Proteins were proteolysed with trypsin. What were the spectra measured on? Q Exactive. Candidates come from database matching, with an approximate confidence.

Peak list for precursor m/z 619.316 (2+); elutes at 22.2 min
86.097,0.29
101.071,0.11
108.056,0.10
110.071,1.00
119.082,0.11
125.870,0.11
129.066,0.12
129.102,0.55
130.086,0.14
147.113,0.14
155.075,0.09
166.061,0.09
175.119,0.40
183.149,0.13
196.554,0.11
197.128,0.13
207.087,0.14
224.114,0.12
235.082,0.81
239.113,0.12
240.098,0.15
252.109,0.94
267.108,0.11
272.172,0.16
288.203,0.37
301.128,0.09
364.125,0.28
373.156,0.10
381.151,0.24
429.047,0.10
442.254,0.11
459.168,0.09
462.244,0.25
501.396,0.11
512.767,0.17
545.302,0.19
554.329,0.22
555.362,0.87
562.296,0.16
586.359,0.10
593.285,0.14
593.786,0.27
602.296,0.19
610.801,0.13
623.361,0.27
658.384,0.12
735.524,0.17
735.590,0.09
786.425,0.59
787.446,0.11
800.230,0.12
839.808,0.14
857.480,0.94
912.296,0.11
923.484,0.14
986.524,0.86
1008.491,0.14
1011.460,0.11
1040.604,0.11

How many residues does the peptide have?
A total of 10 residues.

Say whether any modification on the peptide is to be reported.
Nope.

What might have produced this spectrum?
{"NHEAQIQEIR": "99%"}

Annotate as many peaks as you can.
immonium L/I	86.097
immonium Q	101.071
immonium H	110.071
y1	175.119
a2	224.114
b2-NH3	235.082
internal HE-CO	239.113
b2	252.109
internal HE	267.108
y2	288.203
b3-NH3	364.125
b3	381.151
y4	545.302
y9++	562.296
parent-NH3++	610.801
y5	658.384
y7	857.480
y8	986.524

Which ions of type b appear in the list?
b2 and b3.